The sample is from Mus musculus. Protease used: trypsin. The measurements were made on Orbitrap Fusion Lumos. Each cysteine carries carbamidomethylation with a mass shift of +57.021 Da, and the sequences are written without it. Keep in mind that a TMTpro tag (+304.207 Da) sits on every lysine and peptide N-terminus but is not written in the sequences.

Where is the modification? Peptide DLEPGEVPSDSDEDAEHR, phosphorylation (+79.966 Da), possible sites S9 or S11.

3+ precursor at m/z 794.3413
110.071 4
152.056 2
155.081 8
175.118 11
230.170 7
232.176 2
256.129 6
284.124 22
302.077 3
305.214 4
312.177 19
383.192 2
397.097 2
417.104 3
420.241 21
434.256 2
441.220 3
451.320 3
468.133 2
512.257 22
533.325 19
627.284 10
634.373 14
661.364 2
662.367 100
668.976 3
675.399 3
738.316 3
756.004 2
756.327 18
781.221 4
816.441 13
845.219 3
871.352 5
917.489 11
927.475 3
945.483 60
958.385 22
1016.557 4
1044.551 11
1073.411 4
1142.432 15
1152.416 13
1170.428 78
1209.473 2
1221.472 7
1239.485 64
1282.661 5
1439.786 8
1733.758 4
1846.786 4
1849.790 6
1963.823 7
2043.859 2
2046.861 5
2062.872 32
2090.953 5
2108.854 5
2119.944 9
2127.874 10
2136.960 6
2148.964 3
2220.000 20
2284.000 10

The modification is placed on S9, which gives DLEPGEVPS[+79.9663]DSDEDAEHR. Evidence: y8 at 958.385 and y9 at 1073.411. Fits S9. Does not fit S11.

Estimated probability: 0.99
Ion assignments:
m/z 110.071: imm(H)
m/z 155.081: PG internal
m/z 175.118: y1
m/z 284.124: EPG internal
m/z 305.214: cleaved tag
m/z 312.177: y2
m/z 383.192: PGEV internal
m/z 420.241: b1
m/z 441.220: y3
m/z 512.257: y4
m/z 533.325: b2
m/z 627.284: y5
m/z 634.373: a3
m/z 662.367: b3
m/z 738.316: y6-18
m/z 756.327: y6
m/z 816.441: b5
m/z 871.352: y7
m/z 917.489: a6
m/z 927.475: b6-18
m/z 945.483: b6
m/z 958.385: y8
m/z 1016.557: a7
m/z 1044.551: b7
m/z 1073.411: y9
m/z 1142.432: y10-98
m/z 1239.485: y11-98